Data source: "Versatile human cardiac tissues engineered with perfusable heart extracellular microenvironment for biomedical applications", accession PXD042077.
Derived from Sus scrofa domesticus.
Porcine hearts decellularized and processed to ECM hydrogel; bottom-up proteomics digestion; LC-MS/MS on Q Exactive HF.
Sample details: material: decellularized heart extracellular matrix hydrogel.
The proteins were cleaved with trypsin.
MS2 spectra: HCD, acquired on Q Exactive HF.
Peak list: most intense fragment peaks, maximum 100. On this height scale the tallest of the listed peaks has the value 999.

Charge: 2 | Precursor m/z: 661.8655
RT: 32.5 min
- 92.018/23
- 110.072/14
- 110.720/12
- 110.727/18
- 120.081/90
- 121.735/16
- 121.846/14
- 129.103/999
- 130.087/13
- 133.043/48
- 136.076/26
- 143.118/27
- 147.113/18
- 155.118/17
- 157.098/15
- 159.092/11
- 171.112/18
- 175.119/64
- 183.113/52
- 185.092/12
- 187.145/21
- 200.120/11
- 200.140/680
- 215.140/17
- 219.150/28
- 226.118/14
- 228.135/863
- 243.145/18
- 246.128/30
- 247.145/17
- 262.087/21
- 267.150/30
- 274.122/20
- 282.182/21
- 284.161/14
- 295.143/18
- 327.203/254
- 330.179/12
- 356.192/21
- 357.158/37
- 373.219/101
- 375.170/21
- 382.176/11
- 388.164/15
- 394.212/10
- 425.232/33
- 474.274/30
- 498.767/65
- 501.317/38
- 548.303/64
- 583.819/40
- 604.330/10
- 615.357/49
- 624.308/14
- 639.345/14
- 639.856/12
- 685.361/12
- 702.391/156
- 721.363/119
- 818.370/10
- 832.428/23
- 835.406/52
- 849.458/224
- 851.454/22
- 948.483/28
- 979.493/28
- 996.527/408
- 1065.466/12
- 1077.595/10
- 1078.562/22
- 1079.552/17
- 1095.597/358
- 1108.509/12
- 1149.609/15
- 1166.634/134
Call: (+57.02)-VAVFFSNKPTR, probability 70%
Ion assignments: 175.119 = y1, 373.219 = y3, 501.317 = y4, 615.357 = y5, 702.391 = y6, 849.458 = y7, 425.232 = y7++, 996.527 = y8, 498.767 = y8++, 1095.597 = y9, 548.303 = y9++, 1166.634 = y10, 583.819 = y10++, 157.098 = b1, 228.135 = b2, 327.203 = b3, 474.274 = b4, 356.192 = y3-NH3, 685.361 = y6-NH3, 832.428 = y7-NH3, 979.493 = y8-NH3, 1078.562 = y9-NH3, 1149.609 = y10-NH3, 129.103 = a1, 200.140 = a2, 143.118 = internal AV-CO, 171.112 = internal AV, 219.150 = internal VF-CO, 243.145 = internal NK, 247.145 = internal VF, 267.150 = internal FF-CO, 295.143 = internal FF, 330.179 = internal SNK, 382.176 = internal FFS, 394.212 = internal VFF, 120.081 = immonium F